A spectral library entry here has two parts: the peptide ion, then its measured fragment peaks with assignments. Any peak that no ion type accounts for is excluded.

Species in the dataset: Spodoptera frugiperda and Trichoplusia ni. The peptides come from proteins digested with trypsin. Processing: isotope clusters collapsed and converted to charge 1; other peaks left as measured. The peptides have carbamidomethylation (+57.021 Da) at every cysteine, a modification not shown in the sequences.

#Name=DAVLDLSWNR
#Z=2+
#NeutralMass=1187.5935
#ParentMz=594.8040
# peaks
[112.087,0.021] [imm. R-NH3]
[143.118,0.031] [int(AV-CO)]
[158.093,0.037] [y1-NH3]
[159.077,0.483] [a2]
[159.091,0.081] [imm. W]
[171.113,0.027] [int(AV)]
[175.119,0.232] [y1]
[183.113,0.037] [int(LS-H2O)]
[185.165,0.182] [int(VL-CO)]
[187.071,1.000] [b2]
[201.123,0.158] [int(LS)]
[213.160,0.075] [int(VL)]
[229.118,0.178] [int(LD)]
[258.145,0.095] [a3]
[272.136,0.126] [y2-NH3]
[274.119,0.042] [int(SW)]
[286.140,0.509] [b3]
[289.162,0.088] [y2]
[316.150,0.026] [int(DLS)]
[328.186,0.101] [int(VLD)]
[399.223,0.025] [b4]
[458.212,0.054] [y3-NH3]
[475.241,0.162] [y3]
[545.248,0.051] [y4-NH3]
[562.273,0.429] [y4]
[657.348,0.030] [y5-H2O]
[658.333,0.047] [y5-NH3]
[675.357,0.849] [y5]
[772.374,0.029] [y6-H2O]
[773.361,0.062] [y6-NH3]
[790.383,0.912] [y6]
[885.457,0.028] [y7-H2O]
[886.447,0.050] [y7-NH3]
[903.468,0.894] [y7]
[1002.536,0.116] [y8]
$$$$
Posterior probability: 99%

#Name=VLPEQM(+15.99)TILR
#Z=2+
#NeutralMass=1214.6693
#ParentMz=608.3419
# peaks
[158.092,0.053] [y1-NH3]
[175.119,0.298] [y1]
[185.165,0.588] [a2]
[199.108,0.365] [int(PE-CO)]
[213.160,0.133] [b2]
[227.102,0.333] [int(PE)]
[271.175,0.027] [y2-NH3]
[288.203,0.122] [y2]
[355.161,0.117] [int(PEQ)]
[401.287,0.064] [y3]
[493.261,0.039] [y8-H2O^2+]
[502.335,0.124] [y4]
[585.372,0.125] [y5-CH4SO]
[649.370,0.114] [y5]
[713.430,0.344] [y6-CH4SO]
[759.417,0.090] [y6-H2O]
[760.402,0.044] [y6-NH3]
[777.428,0.330] [y6]
[842.472,0.242] [y7-CH4SO]
[888.454,0.039] [y7-H2O]
[906.471,0.251] [y7]
[939.525,0.899] [y8-CH4SO]
[986.503,0.072] [y8-NH3]
[1003.523,1.000] [y8]
$$$$
Posterior probability: 99%